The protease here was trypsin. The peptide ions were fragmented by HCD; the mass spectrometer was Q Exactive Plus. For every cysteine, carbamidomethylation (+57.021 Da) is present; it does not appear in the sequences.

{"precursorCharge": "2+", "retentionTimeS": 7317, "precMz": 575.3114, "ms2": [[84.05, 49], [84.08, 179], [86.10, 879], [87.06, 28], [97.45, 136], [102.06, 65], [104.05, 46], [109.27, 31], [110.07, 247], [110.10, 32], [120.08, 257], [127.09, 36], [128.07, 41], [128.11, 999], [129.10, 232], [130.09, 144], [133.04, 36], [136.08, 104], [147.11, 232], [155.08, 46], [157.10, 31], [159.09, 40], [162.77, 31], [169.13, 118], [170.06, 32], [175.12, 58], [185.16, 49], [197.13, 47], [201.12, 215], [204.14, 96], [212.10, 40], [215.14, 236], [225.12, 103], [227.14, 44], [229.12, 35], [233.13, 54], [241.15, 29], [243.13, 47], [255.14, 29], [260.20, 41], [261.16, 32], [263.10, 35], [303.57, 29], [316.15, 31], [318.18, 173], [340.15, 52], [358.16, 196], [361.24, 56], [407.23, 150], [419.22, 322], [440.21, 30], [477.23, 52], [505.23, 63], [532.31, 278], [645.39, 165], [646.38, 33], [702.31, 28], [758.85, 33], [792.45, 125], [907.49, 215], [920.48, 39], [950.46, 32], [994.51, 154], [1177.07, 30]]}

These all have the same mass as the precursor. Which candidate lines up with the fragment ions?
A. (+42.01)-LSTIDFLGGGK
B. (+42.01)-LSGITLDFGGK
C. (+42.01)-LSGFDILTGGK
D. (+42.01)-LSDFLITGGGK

Candidate D, (+42.01)-LSDFLITGGGK.

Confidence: fairly confident
Ions assigned: 147.11 is y_1 +K, 204.14 is y_2 +G, 261.16 is y_3 +G, 318.18 is y_4 +G, 419.22 is y_5 +T, 532.31 is y_6 +I, 645.39 is y_7 +L, 792.45 is y_8 +F, 907.49 is y_9 +D, 994.51 is y_10 +S, 243.13 is b_2 +(+42.01)-LS, 358.16 is b_3 +D, 505.23 is b_4 +F, 129.10 is y_1-H2O, 130.09 is y_1-NH3, 225.12 is b_2-H2O, 340.15 is b_3-H2O, 128.11 is a_1, 215.14 is a_2, 477.23 is a_4, 84.08 is K-NH3 immonium, 86.10 is L/I immonium, 120.08 is F immonium